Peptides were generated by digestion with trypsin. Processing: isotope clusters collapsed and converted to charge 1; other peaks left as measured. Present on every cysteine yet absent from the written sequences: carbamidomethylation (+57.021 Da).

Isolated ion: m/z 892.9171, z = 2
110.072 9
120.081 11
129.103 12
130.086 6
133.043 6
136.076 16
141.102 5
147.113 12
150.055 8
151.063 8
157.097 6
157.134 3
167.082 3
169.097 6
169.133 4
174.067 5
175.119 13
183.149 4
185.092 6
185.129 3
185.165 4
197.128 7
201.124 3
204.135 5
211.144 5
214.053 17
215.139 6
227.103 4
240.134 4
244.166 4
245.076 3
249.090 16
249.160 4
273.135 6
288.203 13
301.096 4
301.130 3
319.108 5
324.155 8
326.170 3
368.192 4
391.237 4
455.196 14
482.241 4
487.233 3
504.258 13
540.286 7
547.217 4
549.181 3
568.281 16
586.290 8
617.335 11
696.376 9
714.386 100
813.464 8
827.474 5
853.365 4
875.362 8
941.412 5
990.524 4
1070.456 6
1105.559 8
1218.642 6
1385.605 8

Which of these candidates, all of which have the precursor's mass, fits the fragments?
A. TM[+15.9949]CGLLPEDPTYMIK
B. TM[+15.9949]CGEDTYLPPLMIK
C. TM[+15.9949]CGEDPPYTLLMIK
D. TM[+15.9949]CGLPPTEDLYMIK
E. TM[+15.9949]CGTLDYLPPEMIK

TM[+15.9949]CGTLDYLPPEMIK, choice E. b and y ions that find a matching peak: 3 for A, 3 for B, 3 for C, 3 for D and 9 for E.

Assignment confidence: near certain
Annotation: 714.386 [y6], 136.076 [Imm-Y], 249.090 [b2], 568.281 [internal PPEMI], 455.196 [internal PPEM], 129.103 [y1-H2O], 147.113 [y1], 617.335 [y5], 696.376 [y6-H2O], 1105.559 [y9], 324.155 [internal PPE], 130.086 [y1-NH3], 133.043 [Imm-C(cam)], 1218.642 [y10], 185.092 [b2-CH4SO], 319.108 [internal CGT], 827.474 [y7], 301.096 [internal CGT-H2O], 391.237 [y3], 990.524 [y8], 549.181 [b5-H2O]